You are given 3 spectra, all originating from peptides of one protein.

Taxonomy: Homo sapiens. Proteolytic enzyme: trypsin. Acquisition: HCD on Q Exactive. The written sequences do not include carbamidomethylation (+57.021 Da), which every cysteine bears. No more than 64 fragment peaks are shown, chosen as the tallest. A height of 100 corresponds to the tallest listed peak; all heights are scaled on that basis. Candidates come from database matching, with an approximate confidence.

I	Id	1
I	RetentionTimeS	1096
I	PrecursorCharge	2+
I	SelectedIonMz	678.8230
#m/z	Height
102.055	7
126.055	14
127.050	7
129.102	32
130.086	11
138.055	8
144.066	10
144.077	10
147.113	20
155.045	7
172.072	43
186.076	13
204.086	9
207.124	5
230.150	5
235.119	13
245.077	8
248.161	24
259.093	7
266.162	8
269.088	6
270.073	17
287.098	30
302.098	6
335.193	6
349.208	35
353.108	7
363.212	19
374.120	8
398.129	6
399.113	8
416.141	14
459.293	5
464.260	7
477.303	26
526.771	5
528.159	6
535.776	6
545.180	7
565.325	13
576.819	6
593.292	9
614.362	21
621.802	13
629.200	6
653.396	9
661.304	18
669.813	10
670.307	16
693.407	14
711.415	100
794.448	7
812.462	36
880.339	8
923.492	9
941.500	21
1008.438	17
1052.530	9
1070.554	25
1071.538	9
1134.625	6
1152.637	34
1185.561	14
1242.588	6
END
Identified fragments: [(147.11, "y1 +K"), (248.16, "y2 +T"), (349.21, "y3 +T"), (477.30, "y4 +K"), (614.36, "y5 +H"), (711.42, "y6 +P"), (812.46, "y7 +T"), (941.50, "y8 +E"), (1070.55, "y9 +E"), (535.78, "y9++"), (593.29, "y10++ +D"), (1242.59, "y11 +G"), (621.80, "y11++"), (172.07, "b2 +NG"), (287.10, "b3 +D"), (416.14, "b4 +E"), (545.18, "b5 +E"), (880.34, "b8 +TPH"), (1008.44, "b9 +K"), (129.10, "y1-H2O"), (130.09, "y1-NH3"), (230.15, "y2-H2O"), (459.29, "y4-H2O"), (693.41, "y6-H2O"), (794.45, "y7-H2O"), (923.49, "y8-H2O"), (1052.53, "y9-H2O"), (526.77, "y9-H2O++"), (155.05, "b2-NH3"), (269.09, "b3-H2O"), (270.07, "b3-NH3"), (398.13, "b4-H2O"), (399.11, "b4-NH3"), (528.16, "b5-NH3"), (629.20, "b6-NH3"), (144.08, "a2"), (669.81, "prec-H2O++"), (670.31, "prec-NH3++"), (207.12, "internal PH-CO"), (235.12, "internal PH"), (245.08, "internal DE"), (259.09, "internal EE"), (266.16, "internal HK"), (302.10, "internal GDE"), (363.21, "internal PHK"), (374.12, "internal DEE"), (464.26, "internal TPHK"), (102.06, "immonium E")]
Match: NGDEETPHKTTK (high)

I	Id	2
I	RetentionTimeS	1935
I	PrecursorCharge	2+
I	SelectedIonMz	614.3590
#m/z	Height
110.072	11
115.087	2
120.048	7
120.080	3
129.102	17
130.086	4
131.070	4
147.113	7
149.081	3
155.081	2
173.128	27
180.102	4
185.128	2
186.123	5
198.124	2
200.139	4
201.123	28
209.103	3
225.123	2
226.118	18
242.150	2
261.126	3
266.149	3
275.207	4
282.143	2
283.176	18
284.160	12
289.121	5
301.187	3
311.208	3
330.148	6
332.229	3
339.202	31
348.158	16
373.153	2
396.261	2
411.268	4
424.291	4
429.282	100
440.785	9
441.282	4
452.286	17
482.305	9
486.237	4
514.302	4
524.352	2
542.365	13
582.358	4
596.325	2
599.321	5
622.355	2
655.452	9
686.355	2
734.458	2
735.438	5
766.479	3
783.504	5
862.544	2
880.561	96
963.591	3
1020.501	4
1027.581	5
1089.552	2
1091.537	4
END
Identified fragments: [(147.11, "y1 +K"), (275.21, "y2 +K"), (332.23, "y3 +G"), (429.28, "y4 +P"), (542.37, "y5 +I"), (655.45, "y6 +I"), (783.50, "y7 +Q"), (880.56, "y8 +P"), (440.79, "y8++"), (514.30, "y9++ +M(ox)"), (201.12, "b2 +SL"), (348.16, "b3 +M(ox)"), (686.36, "b6 +PQI"), (129.10, "y1-H2O"), (130.09, "y1-NH3"), (411.27, "y4-H2O"), (766.48, "y7-NH3"), (963.59, "y9-CH4SO"), (482.31, "y9-CH4SO++"), (284.16, "b3-CH4SO"), (330.15, "b3-H2O"), (622.36, "b6-CH4SO"), (735.44, "b7-CH4SO"), (173.13, "a2"), (582.36, "prec-CH4SO++"), (155.08, "internal PG"), (186.12, "internal GK"), (198.12, "internal PQ-CO"), (226.12, "internal PQ"), (242.15, "internal QI"), (261.13, "internal LM(ox)"), (283.18, "internal PGK"), (339.20, "internal PQI"), (373.15, "internal M(ox)PQ"), (396.26, "internal IPGK"), (452.29, "internal PQII"), (486.24, "internal LM(ox)PQ")]
Match: SLM(ox)PQIIPGKK (high)

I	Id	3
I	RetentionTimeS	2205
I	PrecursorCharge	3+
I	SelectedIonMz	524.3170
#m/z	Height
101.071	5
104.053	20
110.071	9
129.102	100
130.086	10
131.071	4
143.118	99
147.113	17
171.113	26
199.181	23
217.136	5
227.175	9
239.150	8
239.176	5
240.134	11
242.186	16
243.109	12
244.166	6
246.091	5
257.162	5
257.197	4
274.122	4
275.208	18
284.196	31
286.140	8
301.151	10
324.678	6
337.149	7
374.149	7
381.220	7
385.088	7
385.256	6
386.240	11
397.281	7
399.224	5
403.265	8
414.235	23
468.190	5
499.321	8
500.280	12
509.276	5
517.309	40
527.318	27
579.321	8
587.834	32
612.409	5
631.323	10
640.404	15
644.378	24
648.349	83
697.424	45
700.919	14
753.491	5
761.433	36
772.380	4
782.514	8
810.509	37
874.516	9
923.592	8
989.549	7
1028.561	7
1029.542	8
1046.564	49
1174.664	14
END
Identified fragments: [(147.11, "y1 +K"), (275.21, "y2 +K"), (403.27, "y3 +Q"), (517.31, "y4 +N"), (648.35, "y5 +M"), (324.68, "y5++"), (761.43, "y6 +L"), (381.22, "y6++"), (874.52, "y7 +I"), (989.55, "y8 +D"), (1046.56, "y9 +G"), (1174.66, "y10 +K"), (587.83, "y10++"), (644.38, "y11++ +L"), (700.92, "y12++ +I"), (171.11, "b2 +GL"), (284.20, "b3 +I"), (397.28, "b4 +L"), (697.42, "b7 +KGD"), (810.51, "b8 +I"), (923.59, "b9 +L"), (129.10, "y1-H2O"), (130.09, "y1-NH3"), (257.20, "y2-H2O"), (385.26, "y3-H2O"), (386.24, "y3-NH3"), (500.28, "y4-NH3"), (631.32, "y5-NH3"), (1028.56, "y9-H2O"), (1029.54, "y9-NH3"), (579.32, "y10-NH3++"), (143.12, "a2"), (782.51, "a8"), (199.18, "internal LI-CO"), (227.18, "internal LI"), (242.19, "internal LK"), (243.11, "internal NQ"), (246.09, "internal MN"), (257.16, "internal QK"), (286.14, "internal GDI"), (301.15, "internal KGD"), (374.15, "internal MNQ"), (399.22, "internal GDIL"), (414.24, "internal LKGD"), (101.07, "immonium Q"), (104.05, "immonium M")]
Match: GLILKGDILMNQKK (high)

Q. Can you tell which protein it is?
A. Protein O-mannosyl-transferase TMTC3 (TMTC3, Q6ZXV5).

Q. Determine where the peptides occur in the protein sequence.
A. SLMPQIIPGKK (508-518), GLILKGDILMNQKK (739-752), NGDEETPHKTTK (878-889).

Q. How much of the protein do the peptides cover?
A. 37 of 915 residues (4%).